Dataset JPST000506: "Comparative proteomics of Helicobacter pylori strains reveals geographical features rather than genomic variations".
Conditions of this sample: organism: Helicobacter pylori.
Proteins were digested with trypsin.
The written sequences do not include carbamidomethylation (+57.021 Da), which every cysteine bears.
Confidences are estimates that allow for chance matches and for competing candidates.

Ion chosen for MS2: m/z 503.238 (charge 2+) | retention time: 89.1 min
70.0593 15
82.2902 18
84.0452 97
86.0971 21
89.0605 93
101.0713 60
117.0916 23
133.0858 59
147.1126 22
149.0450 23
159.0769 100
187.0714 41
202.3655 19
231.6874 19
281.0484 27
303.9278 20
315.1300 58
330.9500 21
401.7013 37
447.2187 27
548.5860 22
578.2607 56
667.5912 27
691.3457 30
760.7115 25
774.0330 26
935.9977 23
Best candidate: DAQIMADNK
Estimated confidence: high
Molecular formula: C40H68N12O16S | Monoisotopic mass: 1004.4597 Da | Protein match: DNA polymerase III subunit alpha (dnaE, P56157) | Position in protein: 742-750 | Organism: Helicobacter pylori | Neutral mass: 1004.461 Da | Order not fixed by the main ion series: D1-A2, A6-N8
Peak labels: 147.1126 y1 | 447.2187 y4 | 578.2607 y5 | 691.3457 y6 | 187.0714 b2 | 315.1300 b3 | 159.0769 a2 | 84.0452 immonium Q-NH3 | 86.0971 immonium L/I | 101.0713 immonium Q